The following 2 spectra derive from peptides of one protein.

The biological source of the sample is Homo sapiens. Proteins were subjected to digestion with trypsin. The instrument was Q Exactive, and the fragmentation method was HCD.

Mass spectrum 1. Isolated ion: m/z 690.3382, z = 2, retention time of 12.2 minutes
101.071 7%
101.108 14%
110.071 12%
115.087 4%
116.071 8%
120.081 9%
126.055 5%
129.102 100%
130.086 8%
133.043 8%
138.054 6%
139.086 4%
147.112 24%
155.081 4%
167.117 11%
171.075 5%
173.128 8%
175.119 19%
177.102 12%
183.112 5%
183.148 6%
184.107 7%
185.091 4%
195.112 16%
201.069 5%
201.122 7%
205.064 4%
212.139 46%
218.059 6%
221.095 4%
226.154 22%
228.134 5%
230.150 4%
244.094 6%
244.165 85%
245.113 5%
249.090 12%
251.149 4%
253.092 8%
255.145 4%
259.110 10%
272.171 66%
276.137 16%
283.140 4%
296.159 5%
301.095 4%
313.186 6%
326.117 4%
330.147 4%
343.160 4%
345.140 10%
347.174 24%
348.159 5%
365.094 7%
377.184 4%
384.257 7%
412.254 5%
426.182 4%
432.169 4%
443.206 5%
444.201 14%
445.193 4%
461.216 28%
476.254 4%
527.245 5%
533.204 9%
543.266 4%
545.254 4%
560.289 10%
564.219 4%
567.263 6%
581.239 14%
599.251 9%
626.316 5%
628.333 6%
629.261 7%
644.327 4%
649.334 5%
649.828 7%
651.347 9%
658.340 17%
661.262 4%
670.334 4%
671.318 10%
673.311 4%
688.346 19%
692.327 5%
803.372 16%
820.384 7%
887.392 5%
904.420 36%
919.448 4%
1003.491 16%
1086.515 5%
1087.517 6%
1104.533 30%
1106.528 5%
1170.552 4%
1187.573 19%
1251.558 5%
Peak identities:
mz,ion
101.071,imm(Q)
101.108,a1
129.102,y1-H2O
130.086,y1-NH3
147.112,y1
212.139,b2-CH4SO
226.154,y2-H2O
244.165,y2
259.110,b2-NH3
276.137,b2
313.186,b3-CH4SO
330.147,y3-NH3
343.160,internal DQV
345.140,internal TDQ
347.174,y3
348.159,internal M[Oxidation]TV
377.184,b3
412.254,b4-CH4SO
443.206,y4-H2O
444.201,y8-NH3++
461.216,y4
476.254,b4
560.289,y5
628.333,b6-CH4SO
658.340,precursor-CH4SO++
671.318,y6-NH3
688.346,y6
692.327,b6
803.372,y7
820.384,b7
887.392,y8-NH3
904.420,y8
919.448,b8
1003.491,y9
1086.515,y10-H2O
1087.517,y10-H2O isotope
1104.533,y10
1187.573,y11-CH4SO
1251.558,y11
Hits:
- KM[Oxidation]TVTDQVNCPK - 99%

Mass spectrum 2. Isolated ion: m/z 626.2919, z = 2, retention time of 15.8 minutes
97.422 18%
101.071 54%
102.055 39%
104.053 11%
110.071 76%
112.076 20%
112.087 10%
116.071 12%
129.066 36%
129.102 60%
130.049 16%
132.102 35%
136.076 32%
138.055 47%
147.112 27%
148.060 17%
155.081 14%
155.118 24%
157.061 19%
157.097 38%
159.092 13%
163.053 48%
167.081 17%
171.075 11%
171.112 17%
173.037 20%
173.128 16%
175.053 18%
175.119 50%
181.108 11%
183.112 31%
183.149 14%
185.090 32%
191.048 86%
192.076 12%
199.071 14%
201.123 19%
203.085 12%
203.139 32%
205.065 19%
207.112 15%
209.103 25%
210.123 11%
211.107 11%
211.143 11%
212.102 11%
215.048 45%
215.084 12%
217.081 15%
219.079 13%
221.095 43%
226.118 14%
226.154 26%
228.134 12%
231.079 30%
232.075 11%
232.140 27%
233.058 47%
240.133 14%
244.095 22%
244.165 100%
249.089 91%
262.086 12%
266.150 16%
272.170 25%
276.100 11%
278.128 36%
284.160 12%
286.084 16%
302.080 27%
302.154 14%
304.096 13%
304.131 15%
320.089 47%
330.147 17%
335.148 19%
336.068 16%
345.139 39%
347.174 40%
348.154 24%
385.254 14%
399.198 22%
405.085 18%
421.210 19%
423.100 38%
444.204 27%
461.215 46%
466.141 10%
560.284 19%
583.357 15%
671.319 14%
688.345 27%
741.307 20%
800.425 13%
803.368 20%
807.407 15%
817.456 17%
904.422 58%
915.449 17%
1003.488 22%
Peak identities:
mz,ion
101.071,imm(Q)
104.053,imm(M)
129.102,y1-H2O
147.112,y1
185.090,b2-CH4SO
221.095,a2
226.154,y2-H2O
231.079,b2-H2O
244.165,y2
249.089,b2
284.160,b3-CH4SO
330.147,b3-H2O
345.139,internal TDQ
347.174,y3
348.154,b3
444.204,y8-NH3++
461.215,y4
560.284,y5
671.319,y6-NH3
688.345,y6
803.368,y7
904.422,y8
1003.488,y9
Hits:
- M[Oxidation]TVTDQVNCPK - 99%

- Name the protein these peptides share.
  Apolipoprotein D (APOD, P05090).

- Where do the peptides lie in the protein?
  KMTVTDQVNCPK (176-187), MTVTDQVNCPK (177-187).

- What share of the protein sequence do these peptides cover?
  12 of 189 residues (6%).